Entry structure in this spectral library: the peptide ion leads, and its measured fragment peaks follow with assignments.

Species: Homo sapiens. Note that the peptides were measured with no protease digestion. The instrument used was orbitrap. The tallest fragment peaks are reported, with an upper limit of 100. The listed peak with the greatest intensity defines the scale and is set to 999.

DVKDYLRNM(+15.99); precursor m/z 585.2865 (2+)
84.081 263 imm(K-NH3)
86.097 19 imm(L/I)
101.108 14 imm(K)
110.071 32
120.081 26
127.087 18
129.103 999
136.076 32 imm(Y)
142.085 10
166.053 38 y1
169.097 11
187.108 418 a2
199.107 10
201.124 48
213.088 12
215.103 46 b2
218.172 44
226.118 33
227.102 10
228.170 32 internal VK
244.129 40 internal KD
280.096 32 y2
325.188 13 b3-H2O
343.197 25 b3
436.198 73 y3
440.212 16 b4-H2O
458.225 81 b4
469.726 36 y7-NH3++
478.740 17
485.282 25 y4-CH4SO
526.243 17
549.284 116 y4
621.293 10 b5
648.348 136 y5-CH4SO
676.340 16
694.335 19
712.344 227 y5
740.331 19
763.376 345 y6-CH4SO
809.363 20 y6-H2O
810.355 33
827.370 585 y6
891.466 165 y7-CH4SO
937.454 13 y7-H2O
938.441 15 y7-NH3
955.469 370 y7
1004.522 16 b8
1054.534 31 y8
1105.565 35
1169.561 119 prec
Conf.: almost certain

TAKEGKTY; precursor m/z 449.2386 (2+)
62.455 24
70.066 265
72.082 23
73.047 26
74.061 248 a1
79.442 24
84.045 29 imm(E-H2O)
84.082 346 imm(K-NH3)
86.097 34
91.059 261
93.055 87
101.071 42
110.072 137
111.668 23
115.260 26
116.071 122
121.656 23
121.856 24
129.103 999
136.076 330 imm(Y)
144.852 27
145.097 520 a2
146.414 28
150.027 32
165.055 123
167.056 134
168.056 23
172.118 167
173.092 171 b2
182.081 403 y1
186.124 49
195.089 36
200.140 65
209.778 33
220.123 109
223.065 102
225.062 34
227.040 40
279.174 41
283.130 180 y2
292.368 35
297.039 39
335.101 71
337.095 81
341.219 265
354.682 56 y6-NH3++
361.027 646
363.024 828
363.196 77 y6++
363.972 49
398.205 54
416.213 54 internal EGKT
430.231 54 b4
443.263 65 internal KEGK
468.245 85 y4
597.289 114 y5
615.345 85 b6
725.383 213 y6
Conf.: almost certain

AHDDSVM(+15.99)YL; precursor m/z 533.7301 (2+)
86.095 199 imm(L/I)
91.055 11
110.072 58 imm(H)
129.102 18
132.102 133 y1
136.076 999 imm(Y)
145.908 15
182.081 15
192.076 27
209.104 116 b2
249.160 18
253.091 12 internal HD
283.111 60 internal M(+15.99)Y-CO
295.166 270 y2
304.134 12
311.108 27 internal M(+15.99)Y
324.130 57 b3
368.121 18 internal HDD
439.158 53 b4
498.196 12 a5
508.178 69 b5-H2O
526.189 118 b5
564.196 14
579.254 14
586.308 12
589.134 12
597.263 71 a6
607.248 322 b6-H2O
625.260 391 b6
673.226 14
708.292 61 b7-CH4SO
709.284 24
744.309 17
754.283 45 b7-H2O
772.294 252 b7
935.360 27 b8
Conf.: almost certain

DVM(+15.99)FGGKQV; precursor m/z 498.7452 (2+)
70.065 61
71.086 20
74.061 57
84.045 77 imm(Q-NH3)
84.081 73 imm(K-NH3)
85.102 23
88.040 151 a1
101.072 156 imm(Q)
102.055 11
102.092 12
102.453 11
102.943 13
110.071 54
111.045 18
118.087 148 y1
120.048 79
120.081 176 imm(F)
127.087 17
129.054 12
129.102 402
136.076 52
141.103 12
142.086 26
143.155 422
144.065 16
147.065 12
148.043 22
166.087 28
169.097 20
171.186 86
177.288 11
182.082 13
183.113 60
186.124 165 internal GK
187.108 999 a2
195.113 13
203.101 17
207.114 11
211.108 21
214.118 11
215.082 19
215.103 368 b2
222.124 18
226.155 18
228.135 113 y2-H2O
229.119 130 y2-NH3
243.146 132 internal GGK
246.145 91 y2
247.111 16 internal VM(+15.99)
252.134 30
267.116 156 internal M(+15.99)F-CO
275.105 75
292.168 16
295.112 93 internal M(+15.99)F
296.172 12
298.139 40 b3-CH4SO
299.233 13
304.398 14
319.142 17
344.129 25 b3-H2O
352.132 28 internal M(+15.99)FG
353.193 16
354.176 22
359.697 55
362.138 255 b3
369.261 15
371.206 107 internal GGKQ
374.237 34 y3
390.214 105 internal FGGK
409.152 30 internal M(+15.99)FGG
414.236 18 y4-NH3
431.263 61 y4
471.256 41 y5-NH3
473.255 24
488.283 220 y5
502.230 16 b5-CH4SO
518.272 139
536.287 17
537.250 75
601.311 26
618.325 67 y6-NH3
635.351 265 y6
647.293 16
665.308 54
701.365 26
718.385 72 y7-CH4SO
765.364 17 y7-NH3
782.383 143 y7
783.397 19
798.378 18
Conf.: almost certain

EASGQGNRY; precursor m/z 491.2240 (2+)
70.066 230
71.088 21
72.082 47
73.029 25
75.056 27
84.045 129 imm(E-H2O)
84.081 372
84.771 23
86.097 125
87.056 33 imm(N)
88.040 45
91.054 42
96.579 26
97.029 30
97.798 24
101.072 200 imm(Q)
102.056 159 a1
105.066 28
110.072 439
115.040 32
115.087 127
117.066 29
129.066 33
129.103 328
136.076 64 imm(Y)
136.087 27
141.065 25
141.554 26
143.082 195
145.559 19
155.082 222
162.087 112
173.093 362 a2
181.109 365
182.082 51 y1
186.088 143
201.087 175 b2
201.124 41
209.104 731
216.097 47 internal ASG
220.010 79
242.114 37
252.098 119
270.109 165 b3-H2O
273.119 68 internal SGQ
281.125 49
283.176 71
289.115 250
309.121 118
310.155 54
321.156 31 y2-NH3
328.176 39 internal GNR
338.184 60 y2
346.184 45
365.146 326
420.995 168
452.224 51 y3
472.774 229
509.247 999 y4
620.280 246 y5-NH3
637.306 171 y5
668.372 38
677.298 96 y6-NH3
694.329 400 y6
767.305 73
773.415 657
781.357 682 y7
812.764 52
Conf.: almost certain